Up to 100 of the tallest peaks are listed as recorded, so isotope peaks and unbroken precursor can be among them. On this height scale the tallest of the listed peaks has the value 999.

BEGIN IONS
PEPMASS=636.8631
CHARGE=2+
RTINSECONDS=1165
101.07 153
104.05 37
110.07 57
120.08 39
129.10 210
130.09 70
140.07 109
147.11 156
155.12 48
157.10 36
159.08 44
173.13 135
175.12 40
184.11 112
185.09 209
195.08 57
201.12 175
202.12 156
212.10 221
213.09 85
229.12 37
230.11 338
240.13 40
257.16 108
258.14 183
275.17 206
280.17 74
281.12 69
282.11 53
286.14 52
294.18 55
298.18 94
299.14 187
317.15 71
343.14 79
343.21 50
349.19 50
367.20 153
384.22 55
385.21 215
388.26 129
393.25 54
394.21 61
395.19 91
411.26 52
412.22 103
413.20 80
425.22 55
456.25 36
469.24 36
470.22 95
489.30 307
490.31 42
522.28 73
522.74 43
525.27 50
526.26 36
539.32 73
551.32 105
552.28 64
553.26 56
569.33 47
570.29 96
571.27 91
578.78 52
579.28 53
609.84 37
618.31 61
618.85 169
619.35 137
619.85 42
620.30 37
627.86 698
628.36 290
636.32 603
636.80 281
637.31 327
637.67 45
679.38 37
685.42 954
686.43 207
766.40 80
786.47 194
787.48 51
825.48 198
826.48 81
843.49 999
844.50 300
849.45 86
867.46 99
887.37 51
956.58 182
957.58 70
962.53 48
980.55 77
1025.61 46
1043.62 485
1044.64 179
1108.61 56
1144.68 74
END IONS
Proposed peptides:
1. QTSIGTPVTIQK (prob. 99%)
Mods: none | Formula: C55H97N15O19 | Mass error: +2.5 ppm | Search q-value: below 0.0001 | From protein: ErfK/YbiS/YcfS/YnhG family protein (Amuc_0820, B2UQB8) | Location: 208-219 | Observed mass: 1271.712 Da
Fragment matches: 147.11 (y1); 275.17 (y2); 388.26 (y3); 489.30 (y4); 685.42 (y6); 786.47 (y7); 843.49 (y8); 956.58 (y9); 1043.62 (y10); 230.11 (b2); 317.15 (b3); 129.10 (y1-18); 130.09 (y1-17); 257.16 (y2-18); 258.14 (y2-17); 825.48 (y8-18); 1025.61 (y10-18); 212.10 (b2-18); 213.09 (b2-17); 299.14 (b3-18); 412.22 (b4-18); 413.20 (b4-17); 469.24 (b5-18); 470.22 (b5-17); 570.29 (b6-18); 571.27 (b6-17); 766.40 (b8-18); 867.46 (b9-18); 980.55 (b10-18); 101.07 (a1); 202.12 (a2); 627.86 (precursor-18(2+)); 159.08 (GT internal); 173.13 (SI-28 internal); 201.12 (SI internal); 280.17 (TPV-18 internal); 298.18 (TPV internal); 411.26 (PVTI internal); 539.32 (PVTIQ internal); 490.31 (y4+i); 628.36 (precursor-18(2+)+i); 686.43 (y6+i); 787.48 (y7+i); 844.50 (y8+i); 957.58 (y9+i)

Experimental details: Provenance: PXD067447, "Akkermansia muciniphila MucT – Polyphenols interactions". The sample comes from Akkermansia muciniphila ATCC BAA-835. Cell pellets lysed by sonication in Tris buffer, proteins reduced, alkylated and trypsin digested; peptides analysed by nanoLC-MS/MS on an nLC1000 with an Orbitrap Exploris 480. Conditions of this sample: strain: MucT (ATCC BAA-835); material: cells; medium: basal medium; treatment: vehicle control; time: 12 h. For digestion, trypsin was used. Instrument: Orbitrap Exploris 480; fragmentation: HCD.